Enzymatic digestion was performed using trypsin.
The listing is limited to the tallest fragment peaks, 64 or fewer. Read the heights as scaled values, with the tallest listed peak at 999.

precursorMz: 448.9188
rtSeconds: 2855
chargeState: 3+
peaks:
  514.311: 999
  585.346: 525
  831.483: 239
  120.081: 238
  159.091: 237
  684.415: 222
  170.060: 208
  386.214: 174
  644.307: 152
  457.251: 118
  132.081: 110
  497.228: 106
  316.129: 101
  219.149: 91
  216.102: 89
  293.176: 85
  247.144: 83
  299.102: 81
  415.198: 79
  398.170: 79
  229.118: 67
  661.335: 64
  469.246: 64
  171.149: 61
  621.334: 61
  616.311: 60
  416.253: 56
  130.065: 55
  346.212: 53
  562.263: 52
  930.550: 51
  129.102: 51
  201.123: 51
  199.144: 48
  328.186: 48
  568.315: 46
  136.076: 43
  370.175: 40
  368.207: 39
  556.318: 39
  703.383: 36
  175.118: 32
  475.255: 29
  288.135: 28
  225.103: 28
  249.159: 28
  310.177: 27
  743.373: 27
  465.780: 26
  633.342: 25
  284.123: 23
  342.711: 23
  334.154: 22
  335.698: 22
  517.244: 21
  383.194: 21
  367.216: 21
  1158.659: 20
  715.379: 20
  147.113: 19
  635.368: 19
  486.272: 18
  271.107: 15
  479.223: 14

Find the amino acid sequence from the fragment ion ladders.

The precursor sits at m/z 448.9188 with charge 3+, so the neutral mass is 1343.735 Da.

Here is the y series, read from the C-terminus and starting from water plus a proton (19.018):
y1 147.113: +128.095 = K
y ion 514.311: +367.198 = a stretch that the mass alone does not identify
y ion 585.346: +71.035 = A
y ion 684.415: +99.069 = V
y ion 831.483: +147.068 = F
y ion 930.550: +99.067 = V
y ion 1158.659: +228.109 = a gap that fits D + L/I, or E + V, or M + P (order open)
Step from the final y ion to the whole peptide (MH+): 186.08 = W

For the b series, read from the N-terminus and start from a proton (1.007):
b2 316.129: +315.122 = a gap that fits E + W (order open)
b3 415.198: +99.069 = V
b5 661.335: +246.137 = a gap that fits F + V (order open)

Between the cleavages of b 316.129 and y 1158.659, by the precursor mass: 129.04 = E

Combined: WEVVFVA<gap 367.198>K. These steps give only the mass of each gap.

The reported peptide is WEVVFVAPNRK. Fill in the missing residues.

367.198: PNR, 367.197 by calculation
The whole peptide comes to 1343.735 Da, against 1343.735 measured.

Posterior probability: 99%
Peak labels:
120.081  imm F
129.102  y1-H2O
147.113  y1
159.091  imm W
171.149  int. VV-CO
199.144  int. VV
201.123  int. EV-CO
219.149  int. VF-CO
229.118  int. EV
247.144  int. VF
288.135  a2
293.176  y5++
310.177  int. EVV-H2O
316.129  b2
328.186  int. EVV
342.711  y6++
346.212  int. VVF
415.198  b3
465.780  y8++
475.255  int. EVVF
514.311  y4
568.315  y5-NH3
585.346  y5
633.342  a5
661.335  b5
684.415  y6
831.483  y7
930.550  y8
1158.659  y10